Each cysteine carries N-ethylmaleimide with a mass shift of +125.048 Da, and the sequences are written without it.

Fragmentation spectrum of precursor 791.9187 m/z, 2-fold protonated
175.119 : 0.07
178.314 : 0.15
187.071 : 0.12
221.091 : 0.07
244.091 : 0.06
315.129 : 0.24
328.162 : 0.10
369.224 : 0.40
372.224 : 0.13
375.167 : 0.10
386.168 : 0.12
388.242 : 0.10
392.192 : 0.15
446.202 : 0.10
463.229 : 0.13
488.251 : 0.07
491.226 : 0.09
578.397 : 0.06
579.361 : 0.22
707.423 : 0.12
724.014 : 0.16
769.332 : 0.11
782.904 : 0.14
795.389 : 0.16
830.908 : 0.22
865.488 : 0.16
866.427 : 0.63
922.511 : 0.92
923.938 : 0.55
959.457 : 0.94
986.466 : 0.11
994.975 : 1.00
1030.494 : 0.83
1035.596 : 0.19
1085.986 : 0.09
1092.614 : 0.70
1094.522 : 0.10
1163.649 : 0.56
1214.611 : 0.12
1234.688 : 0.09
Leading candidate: YGAGAAGLGGTGAPLPPR 99%
Modified residues: none
Mass error: -2.2 ppm
Explained intensity: 38%
Protein: Uncharacterized protein (FGENESH: predicted gene_13.44, A0A0K3CN05)
Location: 108-125
Fragment annotation:
175.119 y1
221.091 b2
369.224 y3
463.229 a6
491.226 b6
579.361 y5
707.423 y7
865.488 y9
922.511 y10
986.466 b13-H2O
1035.596 y11
1092.614 y12
1163.649 y13
1214.611 b15
1234.688 y14

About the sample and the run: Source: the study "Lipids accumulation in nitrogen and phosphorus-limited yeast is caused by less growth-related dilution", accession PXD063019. Organisms in this study: Yarrowia lipolytica and Rhodotorula toruloides. The sample: strain: IFO0880; material: cells; method: label-free data-dependent acquisition, Orbitrap Fusion Lumos. The proteins had been digested by trypsin. Frag. method: HCD.